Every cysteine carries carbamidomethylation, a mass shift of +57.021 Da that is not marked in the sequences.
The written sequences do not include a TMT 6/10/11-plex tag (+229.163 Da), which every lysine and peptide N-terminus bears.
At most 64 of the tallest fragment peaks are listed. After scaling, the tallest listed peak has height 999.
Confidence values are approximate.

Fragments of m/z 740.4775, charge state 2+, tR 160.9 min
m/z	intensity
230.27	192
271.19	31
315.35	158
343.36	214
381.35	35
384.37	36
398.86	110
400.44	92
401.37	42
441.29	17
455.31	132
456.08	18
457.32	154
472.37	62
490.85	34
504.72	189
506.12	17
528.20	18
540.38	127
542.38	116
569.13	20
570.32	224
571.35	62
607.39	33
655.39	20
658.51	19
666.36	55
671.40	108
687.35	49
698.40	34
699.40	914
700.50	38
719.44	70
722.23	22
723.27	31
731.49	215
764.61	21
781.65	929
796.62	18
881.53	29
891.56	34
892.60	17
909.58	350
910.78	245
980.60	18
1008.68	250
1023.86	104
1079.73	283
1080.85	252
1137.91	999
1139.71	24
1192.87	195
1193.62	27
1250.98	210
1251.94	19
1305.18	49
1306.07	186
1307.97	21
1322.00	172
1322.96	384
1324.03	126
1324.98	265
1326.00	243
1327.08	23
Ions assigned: [(472.37, "y4"), (781.65, "y7"), (1023.86, "y9"), (1137.91, "y11"), (343.36, "b1"), (400.44, "b2"), (457.32, "b3"), (570.32, "b4"), (699.40, "b5"), (796.62, "b6"), (909.58, "b7"), (1008.68, "b8"), (1079.73, "b9"), (1192.87, "b10"), (1306.07, "b11"), (271.19, "y2-NH3"), (384.37, "y3-NH3"), (455.31, "y4-NH3"), (764.61, "y7-NH3"), (891.56, "b7-H2O"), (315.35, "a1"), (542.38, "a4"), (671.40, "a5"), (731.49, "precursor-H2O++"), (700.50, "b5 M+1")]
Candidates, best first: {"LGGLEPLVALLR": "99%"}
Chemical formula: C66[13C]4H123N16[15N]O17 | Protein match: Vacuolar protein 8 (PAPYR_4553, A0ABQ8UMI9) | Protein positions: 538-549 | Organism: Paratrimastix pyriformis | Neutral mass: 1478.940 Da | Residues whose order the peaks leave open: none

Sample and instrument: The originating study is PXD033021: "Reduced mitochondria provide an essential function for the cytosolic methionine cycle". Sample: Paratrimastix pyriformis. Conditions of this sample: material: cells; tmt channels: differential centrifugation subcellular fractions (LOPIT). enzyme=trypsin. The mass spectrometer used was Orbitrap Fusion, with CID as the fragmentation method. Expect fragment mass errors of up to 0.5 m/z.